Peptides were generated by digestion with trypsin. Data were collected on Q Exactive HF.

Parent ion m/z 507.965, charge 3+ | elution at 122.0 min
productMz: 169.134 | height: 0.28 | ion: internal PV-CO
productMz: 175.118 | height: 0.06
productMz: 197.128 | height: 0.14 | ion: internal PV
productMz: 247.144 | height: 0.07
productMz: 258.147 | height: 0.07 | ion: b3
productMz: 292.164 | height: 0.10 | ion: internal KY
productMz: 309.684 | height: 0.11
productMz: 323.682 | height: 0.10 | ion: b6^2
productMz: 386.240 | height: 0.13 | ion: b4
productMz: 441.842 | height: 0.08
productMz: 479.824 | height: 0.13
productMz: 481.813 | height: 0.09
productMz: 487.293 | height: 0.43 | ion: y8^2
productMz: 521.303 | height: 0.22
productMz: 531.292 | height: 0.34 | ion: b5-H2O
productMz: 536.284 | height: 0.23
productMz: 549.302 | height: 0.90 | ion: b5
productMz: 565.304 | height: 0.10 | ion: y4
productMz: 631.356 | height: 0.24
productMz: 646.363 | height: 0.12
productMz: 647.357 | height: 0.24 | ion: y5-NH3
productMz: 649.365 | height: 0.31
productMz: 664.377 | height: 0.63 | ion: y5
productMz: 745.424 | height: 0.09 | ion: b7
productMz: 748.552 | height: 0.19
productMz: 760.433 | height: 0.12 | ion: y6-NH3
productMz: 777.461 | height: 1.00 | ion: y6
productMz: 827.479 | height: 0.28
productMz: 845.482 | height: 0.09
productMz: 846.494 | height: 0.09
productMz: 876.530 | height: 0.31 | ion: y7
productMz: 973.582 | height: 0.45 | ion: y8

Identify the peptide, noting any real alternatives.
SGIKYPVIVRFDK (prob. 99%)